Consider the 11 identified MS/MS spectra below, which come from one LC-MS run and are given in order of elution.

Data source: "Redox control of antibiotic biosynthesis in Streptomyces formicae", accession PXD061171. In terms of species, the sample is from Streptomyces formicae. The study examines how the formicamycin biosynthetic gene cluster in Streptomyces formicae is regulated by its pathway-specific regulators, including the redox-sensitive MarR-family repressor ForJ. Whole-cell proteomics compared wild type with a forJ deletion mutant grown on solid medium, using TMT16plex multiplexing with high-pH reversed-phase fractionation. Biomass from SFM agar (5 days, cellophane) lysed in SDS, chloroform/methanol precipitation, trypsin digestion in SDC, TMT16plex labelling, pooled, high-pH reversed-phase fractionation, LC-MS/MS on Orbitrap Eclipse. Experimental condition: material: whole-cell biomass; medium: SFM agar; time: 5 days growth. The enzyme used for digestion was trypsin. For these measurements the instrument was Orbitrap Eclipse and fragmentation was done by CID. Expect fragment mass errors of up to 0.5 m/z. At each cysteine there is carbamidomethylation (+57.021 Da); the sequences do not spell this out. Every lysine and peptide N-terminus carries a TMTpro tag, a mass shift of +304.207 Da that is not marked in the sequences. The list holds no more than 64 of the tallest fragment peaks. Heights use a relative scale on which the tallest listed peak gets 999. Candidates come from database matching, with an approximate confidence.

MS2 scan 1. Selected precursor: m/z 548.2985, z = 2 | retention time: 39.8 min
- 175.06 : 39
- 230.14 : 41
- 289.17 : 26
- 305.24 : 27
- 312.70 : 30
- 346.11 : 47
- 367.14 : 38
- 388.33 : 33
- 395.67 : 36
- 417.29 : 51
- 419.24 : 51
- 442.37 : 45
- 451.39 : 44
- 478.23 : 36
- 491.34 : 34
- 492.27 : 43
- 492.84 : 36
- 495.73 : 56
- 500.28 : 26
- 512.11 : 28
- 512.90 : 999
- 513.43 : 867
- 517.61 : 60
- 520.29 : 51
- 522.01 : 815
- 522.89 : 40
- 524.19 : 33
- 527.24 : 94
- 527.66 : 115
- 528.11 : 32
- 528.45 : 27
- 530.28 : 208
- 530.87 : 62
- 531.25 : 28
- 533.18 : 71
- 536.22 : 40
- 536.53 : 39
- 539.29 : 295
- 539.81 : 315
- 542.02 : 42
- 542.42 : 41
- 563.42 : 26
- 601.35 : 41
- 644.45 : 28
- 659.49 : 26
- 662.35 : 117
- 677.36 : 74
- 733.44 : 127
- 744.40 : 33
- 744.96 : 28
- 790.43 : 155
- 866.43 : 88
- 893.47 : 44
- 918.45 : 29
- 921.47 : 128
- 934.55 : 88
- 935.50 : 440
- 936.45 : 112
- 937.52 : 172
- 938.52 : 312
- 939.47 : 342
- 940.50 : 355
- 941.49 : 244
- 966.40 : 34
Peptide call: NGSVAGMR, probable, 90%
Molecular formula: C38[13C]7H79N13[15N]2O14S
Explained intensity: 14%
Bonds covered: 6 of 7
Peak annotations:
175.06 y1
289.17 y2-NH3
346.11 y3-NH3
419.24 b1
539.29 parent-H2O²⁺
563.42 b3
644.45 b4-H2O
662.35 b4
677.36 y7
733.44 b5
790.43 b6
893.47 a7
921.47 b7

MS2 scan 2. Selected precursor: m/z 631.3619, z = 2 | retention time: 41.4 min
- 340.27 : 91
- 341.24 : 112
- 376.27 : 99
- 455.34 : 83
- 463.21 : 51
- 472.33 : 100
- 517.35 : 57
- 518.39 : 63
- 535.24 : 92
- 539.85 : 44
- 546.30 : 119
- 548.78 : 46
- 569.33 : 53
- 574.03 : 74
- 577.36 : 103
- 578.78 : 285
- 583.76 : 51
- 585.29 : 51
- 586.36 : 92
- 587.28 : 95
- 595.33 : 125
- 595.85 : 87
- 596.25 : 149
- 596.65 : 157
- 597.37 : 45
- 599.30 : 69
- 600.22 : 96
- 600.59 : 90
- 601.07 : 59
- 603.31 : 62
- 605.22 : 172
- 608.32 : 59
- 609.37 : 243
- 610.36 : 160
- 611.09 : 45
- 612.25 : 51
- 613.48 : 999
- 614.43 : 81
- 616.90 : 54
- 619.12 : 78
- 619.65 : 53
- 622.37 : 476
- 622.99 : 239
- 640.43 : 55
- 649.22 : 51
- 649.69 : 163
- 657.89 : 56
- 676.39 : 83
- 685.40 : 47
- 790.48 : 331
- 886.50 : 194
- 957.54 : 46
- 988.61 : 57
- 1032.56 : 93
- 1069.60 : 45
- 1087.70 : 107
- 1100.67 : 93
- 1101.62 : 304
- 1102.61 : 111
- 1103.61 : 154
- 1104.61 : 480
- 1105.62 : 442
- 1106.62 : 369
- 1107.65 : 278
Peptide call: ASNVNPTVR, secure, 99%
Molecular formula: C47[13C]7H93N15[15N]2O17
Explained intensity: 21%
Bonds covered: 7 of 8
Peak annotations:
376.27 b1
455.34 y4-NH3
463.21 b2
472.33 y4
569.33 y5-NH3
577.36 b3
586.36 y5
622.37 parent-H2O²⁺
676.39 b4
685.40 y6
790.48 b5
886.50 y8
988.61 b7
1069.60 b8-H2O
1087.70 b8

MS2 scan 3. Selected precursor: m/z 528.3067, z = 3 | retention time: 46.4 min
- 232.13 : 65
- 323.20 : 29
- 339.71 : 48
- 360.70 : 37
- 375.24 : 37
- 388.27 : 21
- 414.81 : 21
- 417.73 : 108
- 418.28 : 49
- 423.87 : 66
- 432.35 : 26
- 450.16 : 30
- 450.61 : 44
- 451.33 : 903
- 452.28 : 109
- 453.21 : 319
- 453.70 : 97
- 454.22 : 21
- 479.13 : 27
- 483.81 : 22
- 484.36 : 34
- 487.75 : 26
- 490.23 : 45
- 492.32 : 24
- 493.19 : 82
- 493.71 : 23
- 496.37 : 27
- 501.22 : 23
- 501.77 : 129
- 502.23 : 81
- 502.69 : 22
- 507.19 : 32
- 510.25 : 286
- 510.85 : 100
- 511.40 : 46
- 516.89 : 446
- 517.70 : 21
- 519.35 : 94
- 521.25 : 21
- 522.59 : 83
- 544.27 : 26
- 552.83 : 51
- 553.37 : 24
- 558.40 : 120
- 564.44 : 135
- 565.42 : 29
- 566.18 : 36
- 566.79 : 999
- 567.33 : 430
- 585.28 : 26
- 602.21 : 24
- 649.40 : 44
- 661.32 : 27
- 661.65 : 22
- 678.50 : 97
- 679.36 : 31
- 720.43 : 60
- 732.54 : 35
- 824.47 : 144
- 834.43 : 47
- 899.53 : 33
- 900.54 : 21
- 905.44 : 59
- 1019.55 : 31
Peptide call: ETNANANIK, secure, 99%
Molecular formula: C55[13C]14H117N15[15N]4O22
Explained intensity: 55%
Bonds covered: 6 of 8
Peak annotations:
360.70 b4²⁺
375.24 y4²⁺
417.73 b5²⁺
432.35 y5²⁺
451.33 y1
452.28 y1+i
453.21 b6²⁺
510.25 b7²⁺
522.59 parent-H2O³⁺
564.44 y2
565.42 y2+i
566.79 b8²⁺
649.40 b3
678.50 y3
679.36 y3+i
720.43 b4
834.43 b5
905.44 b6
1019.55 b7

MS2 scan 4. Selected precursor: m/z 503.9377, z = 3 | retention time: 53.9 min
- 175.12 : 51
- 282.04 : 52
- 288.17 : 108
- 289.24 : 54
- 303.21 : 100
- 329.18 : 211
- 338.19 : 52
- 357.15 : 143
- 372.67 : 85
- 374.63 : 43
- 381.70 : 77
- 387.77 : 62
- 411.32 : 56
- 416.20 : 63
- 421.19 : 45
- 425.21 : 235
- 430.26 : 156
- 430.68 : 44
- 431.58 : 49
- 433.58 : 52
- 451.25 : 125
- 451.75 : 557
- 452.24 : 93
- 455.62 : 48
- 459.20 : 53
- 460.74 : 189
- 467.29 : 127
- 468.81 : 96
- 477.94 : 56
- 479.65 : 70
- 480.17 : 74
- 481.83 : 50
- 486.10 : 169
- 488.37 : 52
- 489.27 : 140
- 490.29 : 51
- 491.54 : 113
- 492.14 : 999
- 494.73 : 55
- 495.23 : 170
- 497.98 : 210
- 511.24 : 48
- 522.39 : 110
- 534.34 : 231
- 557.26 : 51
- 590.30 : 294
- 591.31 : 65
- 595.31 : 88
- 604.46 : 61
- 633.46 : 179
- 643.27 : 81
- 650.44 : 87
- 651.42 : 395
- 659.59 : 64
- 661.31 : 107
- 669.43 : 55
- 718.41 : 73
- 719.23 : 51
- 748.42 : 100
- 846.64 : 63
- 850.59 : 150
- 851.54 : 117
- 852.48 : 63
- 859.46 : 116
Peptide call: TGAVDTATWQR, secure, 99%
Molecular formula: C59[13C]7H105N17[15N]2O21
Explained intensity: 40%
Bonds covered: 8 of 10
Peak annotations:
175.12 y1
303.21 y2
372.67 y6-H2O²⁺
381.70 y6²⁺
425.21 b6²⁺
430.26 y7-H2O²⁺
451.75 b7-H2O²⁺
460.74 b7²⁺
489.27 y3
490.29 y3+i
497.98 parent-H2O³⁺
511.24 b8²⁺
534.34 b3
590.30 y4
591.31 y4+i
595.31 b9-H2O²⁺
604.46 b9²⁺
633.46 b4
661.31 y5
748.42 b5
859.46 y7-H2O

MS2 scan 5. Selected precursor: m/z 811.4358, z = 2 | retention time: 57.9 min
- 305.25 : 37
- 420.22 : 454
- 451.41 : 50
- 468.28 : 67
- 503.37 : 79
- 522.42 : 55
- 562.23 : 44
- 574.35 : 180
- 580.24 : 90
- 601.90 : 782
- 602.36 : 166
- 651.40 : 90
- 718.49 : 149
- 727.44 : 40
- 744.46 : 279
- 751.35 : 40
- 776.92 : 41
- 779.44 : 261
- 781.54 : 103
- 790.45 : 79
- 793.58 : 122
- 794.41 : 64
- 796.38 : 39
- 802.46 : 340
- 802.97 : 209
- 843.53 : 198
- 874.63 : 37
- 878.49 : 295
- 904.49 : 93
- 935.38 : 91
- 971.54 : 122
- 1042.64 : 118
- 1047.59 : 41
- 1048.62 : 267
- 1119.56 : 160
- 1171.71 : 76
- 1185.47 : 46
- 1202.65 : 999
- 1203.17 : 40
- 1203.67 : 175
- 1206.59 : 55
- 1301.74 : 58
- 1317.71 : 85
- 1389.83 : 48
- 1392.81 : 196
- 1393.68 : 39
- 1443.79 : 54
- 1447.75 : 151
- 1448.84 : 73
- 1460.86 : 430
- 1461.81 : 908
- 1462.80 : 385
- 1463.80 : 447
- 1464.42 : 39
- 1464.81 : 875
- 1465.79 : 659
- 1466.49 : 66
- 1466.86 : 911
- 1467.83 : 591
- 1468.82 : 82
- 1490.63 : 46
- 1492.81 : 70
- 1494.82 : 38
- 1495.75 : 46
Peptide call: DCAQVGIASIQR, secure, 99%
Molecular formula: C61[13C]7H117N19[15N]2O22S
Explained intensity: 41%
Bonds covered: 10 of 11
Peak annotations:
420.22 b1
503.37 y4
562.23 b2-H2O
574.35 y5
580.24 b2
601.90 y11²⁺
651.40 b3
727.44 y7-NH3
744.46 y7
751.35 a4
779.44 b4
802.46 parent-H2O²⁺
843.53 y8
878.49 b5
935.38 b6
971.54 y9
1042.64 y10
1048.62 b7
1119.56 b8
1202.65 y11
1206.59 b9
1301.74 b10-H2O
1447.75 b11
1448.84 b11+i

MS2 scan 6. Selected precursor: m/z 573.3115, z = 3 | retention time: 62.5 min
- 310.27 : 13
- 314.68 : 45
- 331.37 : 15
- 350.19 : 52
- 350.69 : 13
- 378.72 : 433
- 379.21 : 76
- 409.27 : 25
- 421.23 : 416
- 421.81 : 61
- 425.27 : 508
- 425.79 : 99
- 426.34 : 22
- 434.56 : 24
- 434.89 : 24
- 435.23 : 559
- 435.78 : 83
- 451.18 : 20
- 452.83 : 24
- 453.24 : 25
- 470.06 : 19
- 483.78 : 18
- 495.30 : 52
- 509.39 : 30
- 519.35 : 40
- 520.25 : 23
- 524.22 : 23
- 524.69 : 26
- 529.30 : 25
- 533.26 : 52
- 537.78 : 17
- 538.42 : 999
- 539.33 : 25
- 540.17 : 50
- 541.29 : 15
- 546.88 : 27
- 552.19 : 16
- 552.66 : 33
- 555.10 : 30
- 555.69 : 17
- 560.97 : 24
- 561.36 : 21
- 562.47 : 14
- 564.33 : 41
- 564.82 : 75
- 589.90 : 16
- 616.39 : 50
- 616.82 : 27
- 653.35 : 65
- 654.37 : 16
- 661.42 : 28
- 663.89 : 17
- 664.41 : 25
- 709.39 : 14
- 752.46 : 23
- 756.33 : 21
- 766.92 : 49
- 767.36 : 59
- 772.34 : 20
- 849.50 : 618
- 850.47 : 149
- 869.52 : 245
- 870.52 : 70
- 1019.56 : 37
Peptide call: AHDAGIPVISYDR, secure, 99%
Molecular formula: C70[13C]7H121N19[15N]2O23
Explained intensity: 50%
Bonds covered: 7 of 12
Peak annotations:
378.72 b5²⁺
425.27 y7²⁺
435.23 b6²⁺
453.24 y3
495.30 b2-H2O
540.17 y4
541.29 y4+i
653.35 y5
654.37 y5+i
752.46 y6
756.33 b5
849.50 y7
850.47 y7+i
869.52 b6
870.52 b6+i
1019.56 y9

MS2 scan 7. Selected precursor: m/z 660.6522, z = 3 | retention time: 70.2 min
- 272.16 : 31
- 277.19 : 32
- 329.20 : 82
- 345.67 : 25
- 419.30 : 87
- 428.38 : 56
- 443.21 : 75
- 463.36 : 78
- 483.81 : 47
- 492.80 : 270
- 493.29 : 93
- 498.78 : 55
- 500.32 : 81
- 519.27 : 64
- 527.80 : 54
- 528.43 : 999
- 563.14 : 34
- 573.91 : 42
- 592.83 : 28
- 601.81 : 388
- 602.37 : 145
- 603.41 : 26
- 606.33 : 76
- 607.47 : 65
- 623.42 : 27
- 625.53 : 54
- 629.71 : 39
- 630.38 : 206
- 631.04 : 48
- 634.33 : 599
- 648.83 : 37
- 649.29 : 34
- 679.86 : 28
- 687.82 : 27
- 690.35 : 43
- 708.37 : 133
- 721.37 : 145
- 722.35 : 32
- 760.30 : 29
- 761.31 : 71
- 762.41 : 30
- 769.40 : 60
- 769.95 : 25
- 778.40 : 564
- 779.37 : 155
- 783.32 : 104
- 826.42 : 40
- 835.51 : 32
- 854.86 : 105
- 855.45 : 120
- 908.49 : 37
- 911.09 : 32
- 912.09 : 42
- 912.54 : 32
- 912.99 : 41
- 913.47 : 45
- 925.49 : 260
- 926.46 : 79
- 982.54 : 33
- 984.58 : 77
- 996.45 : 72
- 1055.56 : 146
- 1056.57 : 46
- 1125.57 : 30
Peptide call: SNTTFEAFGDYNGPR, secure, 99%
Molecular formula: C81[13C]7H127N21[15N]2O29
Explained intensity: 65%
Bonds covered: 10 of 14
Peak annotations:
272.16 y2
329.20 y3
443.21 y4
463.36 y8²⁺
492.80 b6²⁺
498.78 y9²⁺
528.43 b7²⁺
601.81 b8²⁺
606.33 y5
630.38 b9²⁺
708.37 b4
721.37 y6
722.35 y6+i
769.40 b11²⁺
778.40 y7
779.37 y7+i
826.42 b12²⁺
854.86 b13²⁺
855.45 b5
925.49 y8
926.46 y8+i
984.58 b6
996.45 y9
1055.56 b7
1056.57 b7+i
1125.57 y10

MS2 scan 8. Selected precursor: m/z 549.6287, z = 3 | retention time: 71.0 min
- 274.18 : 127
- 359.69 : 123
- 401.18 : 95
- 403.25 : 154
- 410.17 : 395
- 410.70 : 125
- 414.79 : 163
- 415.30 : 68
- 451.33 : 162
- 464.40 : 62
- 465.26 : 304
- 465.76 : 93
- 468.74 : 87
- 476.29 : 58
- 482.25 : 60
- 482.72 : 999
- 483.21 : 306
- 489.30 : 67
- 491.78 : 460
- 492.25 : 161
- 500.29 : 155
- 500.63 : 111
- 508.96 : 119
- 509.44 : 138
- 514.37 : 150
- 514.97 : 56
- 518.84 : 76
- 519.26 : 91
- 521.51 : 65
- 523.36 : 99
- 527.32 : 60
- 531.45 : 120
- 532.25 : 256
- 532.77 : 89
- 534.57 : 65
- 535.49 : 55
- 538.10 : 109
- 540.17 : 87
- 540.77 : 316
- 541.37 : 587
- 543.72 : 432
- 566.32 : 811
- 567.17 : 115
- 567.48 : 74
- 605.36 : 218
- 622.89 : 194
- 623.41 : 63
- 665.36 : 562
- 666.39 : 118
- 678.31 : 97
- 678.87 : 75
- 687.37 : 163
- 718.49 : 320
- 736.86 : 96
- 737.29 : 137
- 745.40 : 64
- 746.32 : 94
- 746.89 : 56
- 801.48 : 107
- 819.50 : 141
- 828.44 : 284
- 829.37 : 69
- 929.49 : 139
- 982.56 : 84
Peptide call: GDAGLTYVYEVR, secure, 99%
Molecular formula: C68[13C]7H116N16[15N]2O23
Explained intensity: 62%
Bonds covered: 8 of 11
Peak annotations:
274.18 y2
403.25 y3
410.17 b6²⁺
414.79 y6²⁺
465.26 y7²⁺
482.72 b7-H2O²⁺
491.78 b7²⁺
541.37 b8²⁺
543.72 parent-H2O³⁺
566.32 y4
567.17 y4+i
605.36 b4
622.89 b9²⁺
665.36 y5
666.39 y5+i
687.37 b10²⁺
718.49 b5
736.86 b11²⁺
801.48 b6-H2O
819.50 b6
828.44 y6
829.37 y6+i
929.49 y7
982.56 b7

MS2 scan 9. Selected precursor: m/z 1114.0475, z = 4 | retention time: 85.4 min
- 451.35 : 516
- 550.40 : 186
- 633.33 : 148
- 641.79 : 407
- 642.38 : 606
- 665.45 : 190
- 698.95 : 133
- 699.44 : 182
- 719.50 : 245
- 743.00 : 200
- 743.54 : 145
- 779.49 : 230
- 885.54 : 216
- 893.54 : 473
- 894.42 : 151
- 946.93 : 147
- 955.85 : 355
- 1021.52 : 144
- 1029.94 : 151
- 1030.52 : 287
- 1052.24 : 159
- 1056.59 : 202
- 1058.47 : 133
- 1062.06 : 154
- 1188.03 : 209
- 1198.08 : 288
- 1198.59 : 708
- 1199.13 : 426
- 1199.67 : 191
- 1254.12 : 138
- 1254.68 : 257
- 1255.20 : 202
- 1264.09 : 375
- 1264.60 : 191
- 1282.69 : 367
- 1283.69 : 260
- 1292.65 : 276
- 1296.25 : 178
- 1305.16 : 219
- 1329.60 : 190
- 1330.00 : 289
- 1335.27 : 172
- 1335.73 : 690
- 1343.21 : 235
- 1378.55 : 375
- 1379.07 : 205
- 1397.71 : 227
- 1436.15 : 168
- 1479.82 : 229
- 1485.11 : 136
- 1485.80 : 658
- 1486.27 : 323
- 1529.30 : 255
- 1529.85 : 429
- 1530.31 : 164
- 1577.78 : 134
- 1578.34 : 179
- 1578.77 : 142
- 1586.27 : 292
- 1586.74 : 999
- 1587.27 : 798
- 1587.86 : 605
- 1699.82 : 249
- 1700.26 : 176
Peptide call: TTIVFENSEATGNTTGMPHTLTFDVSDPEYNNDVK, probable, 90%
Molecular formula: C181[13C]14H300N44[15N]4O68S
Explained intensity: 37%
Bonds covered: 15 of 34
Peak annotations:
451.35 y1
550.40 y2
641.79 y8²⁺
665.45 y3
719.50 b4
743.00 y10²⁺
779.49 y4
893.54 y5
894.42 y5+i
1029.94 b17²⁺
1056.59 y6
1198.08 y18²⁺ or b20²⁺
1254.12 b21²⁺
1264.09 y19²⁺
1264.60 y8-H2O
1282.69 y8
1283.69 y8+i
1378.55 b23²⁺
1397.71 y9
1436.15 b24²⁺
1479.82 b11-H2O
1485.11 b25²⁺
1586.74 b27²⁺

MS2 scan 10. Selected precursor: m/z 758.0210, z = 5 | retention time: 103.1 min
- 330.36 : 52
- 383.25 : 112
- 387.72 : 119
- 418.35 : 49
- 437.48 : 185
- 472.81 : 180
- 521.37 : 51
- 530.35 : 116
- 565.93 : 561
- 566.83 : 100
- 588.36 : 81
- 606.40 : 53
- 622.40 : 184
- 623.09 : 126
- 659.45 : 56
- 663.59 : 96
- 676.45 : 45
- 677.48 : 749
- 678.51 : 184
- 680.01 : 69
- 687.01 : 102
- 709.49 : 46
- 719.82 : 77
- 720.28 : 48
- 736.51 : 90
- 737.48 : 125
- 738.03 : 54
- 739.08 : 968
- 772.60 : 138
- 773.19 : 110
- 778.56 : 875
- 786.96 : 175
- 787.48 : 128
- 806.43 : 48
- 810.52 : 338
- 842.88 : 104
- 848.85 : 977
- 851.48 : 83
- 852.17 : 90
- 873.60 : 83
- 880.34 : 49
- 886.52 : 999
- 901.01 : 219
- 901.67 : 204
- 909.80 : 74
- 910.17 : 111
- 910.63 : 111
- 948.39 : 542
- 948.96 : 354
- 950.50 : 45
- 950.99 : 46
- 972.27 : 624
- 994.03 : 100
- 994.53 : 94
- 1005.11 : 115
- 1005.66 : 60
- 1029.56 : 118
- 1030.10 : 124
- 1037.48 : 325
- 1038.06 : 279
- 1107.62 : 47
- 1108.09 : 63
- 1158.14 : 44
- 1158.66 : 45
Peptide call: ITSAPVADALDLTGVASVVDIGGGQGHLVHTLLER, secure, 99%
Molecular formula: C160[13C]7H278N44[15N]2O53
Explained intensity: 63%
Bonds covered: 20 of 34
Peak annotations:
418.35 b1
530.35 y4
565.93 b9²⁺
606.40 b3
659.45 b4-H2O
677.48 b4
678.51 b4+i
687.01 y20³⁺
719.82 y21³⁺
737.48 y14²⁺
739.08 y22³⁺
772.60 y23³⁺
810.52 y24³⁺
848.85 y25³⁺
851.48 y16²⁺
873.60 b6
886.52 y26³⁺
901.01 y17²⁺
910.17 y27³⁺
948.39 y28³⁺
950.50 y18²⁺
972.27 y29³⁺
994.53 y19²⁺
1005.11 y30³⁺
1029.56 y20²⁺
1037.48 y31³⁺
1107.62 y22²⁺
1158.14 y23²⁺

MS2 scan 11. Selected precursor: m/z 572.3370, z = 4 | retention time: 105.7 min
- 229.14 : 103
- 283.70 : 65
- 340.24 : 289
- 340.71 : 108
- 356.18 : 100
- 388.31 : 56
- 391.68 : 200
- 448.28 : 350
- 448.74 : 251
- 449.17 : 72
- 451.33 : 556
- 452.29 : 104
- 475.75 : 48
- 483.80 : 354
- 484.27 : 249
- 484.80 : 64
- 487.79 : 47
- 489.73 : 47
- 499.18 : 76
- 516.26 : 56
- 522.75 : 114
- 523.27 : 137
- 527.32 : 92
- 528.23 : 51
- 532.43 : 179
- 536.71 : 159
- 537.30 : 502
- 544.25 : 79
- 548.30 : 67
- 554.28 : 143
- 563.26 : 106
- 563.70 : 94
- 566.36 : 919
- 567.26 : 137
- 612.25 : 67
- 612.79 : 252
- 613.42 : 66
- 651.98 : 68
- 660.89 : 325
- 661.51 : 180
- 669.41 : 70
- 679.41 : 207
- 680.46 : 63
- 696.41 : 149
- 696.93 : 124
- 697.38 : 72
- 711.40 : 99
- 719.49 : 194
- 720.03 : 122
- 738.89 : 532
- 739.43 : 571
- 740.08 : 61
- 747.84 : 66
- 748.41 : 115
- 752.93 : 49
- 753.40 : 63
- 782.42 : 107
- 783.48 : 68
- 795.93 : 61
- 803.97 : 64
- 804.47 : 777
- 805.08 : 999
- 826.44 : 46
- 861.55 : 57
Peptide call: ATYAALAQELTGIIDK, secure, 99%
Molecular formula: C91[13C]14H174N20[15N]4O31
Explained intensity: 41%
Bonds covered: 9 of 15
Peak annotations:
283.70 y2²⁺
340.24 y3²⁺
451.33 y1
452.29 y1+i
532.43 y7²⁺
566.36 y2
567.26 y2+i
660.89 y9²⁺
679.41 y3
680.46 y3+i
696.41 y10²⁺
711.40 b4
719.49 b11²⁺
738.89 b12-H2O²⁺
752.93 y11²⁺
782.42 b5
783.48 b5+i
804.47 b13²⁺